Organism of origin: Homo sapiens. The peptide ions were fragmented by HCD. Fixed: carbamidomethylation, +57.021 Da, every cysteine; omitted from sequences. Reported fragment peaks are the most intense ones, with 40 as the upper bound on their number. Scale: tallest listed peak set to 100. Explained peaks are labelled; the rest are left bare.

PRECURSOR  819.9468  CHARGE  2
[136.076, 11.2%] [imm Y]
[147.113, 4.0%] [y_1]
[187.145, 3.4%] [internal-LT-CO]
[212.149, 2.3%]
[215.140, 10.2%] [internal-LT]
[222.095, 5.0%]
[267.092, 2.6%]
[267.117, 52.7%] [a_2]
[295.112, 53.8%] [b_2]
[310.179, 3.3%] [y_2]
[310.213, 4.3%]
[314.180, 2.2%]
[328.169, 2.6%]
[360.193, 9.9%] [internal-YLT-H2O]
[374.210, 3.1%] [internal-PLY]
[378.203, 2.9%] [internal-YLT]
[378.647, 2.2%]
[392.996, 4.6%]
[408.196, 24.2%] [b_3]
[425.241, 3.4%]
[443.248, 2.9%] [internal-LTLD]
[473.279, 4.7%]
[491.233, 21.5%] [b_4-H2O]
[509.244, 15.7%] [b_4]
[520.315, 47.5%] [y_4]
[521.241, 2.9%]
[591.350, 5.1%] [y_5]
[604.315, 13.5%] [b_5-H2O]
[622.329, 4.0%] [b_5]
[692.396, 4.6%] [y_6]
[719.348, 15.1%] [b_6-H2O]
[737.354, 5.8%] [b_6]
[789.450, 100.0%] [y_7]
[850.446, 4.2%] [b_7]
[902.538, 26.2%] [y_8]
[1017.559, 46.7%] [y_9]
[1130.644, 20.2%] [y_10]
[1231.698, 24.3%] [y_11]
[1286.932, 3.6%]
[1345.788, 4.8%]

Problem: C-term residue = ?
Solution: Lysine, written K.

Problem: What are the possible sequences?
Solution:
- MYLTLDLPTAPLYK (confidence 0.99)

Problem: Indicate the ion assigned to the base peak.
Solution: The peak at m/z 789.450 is y_7: the last 7 residues (PTAPLYK), charge 1+.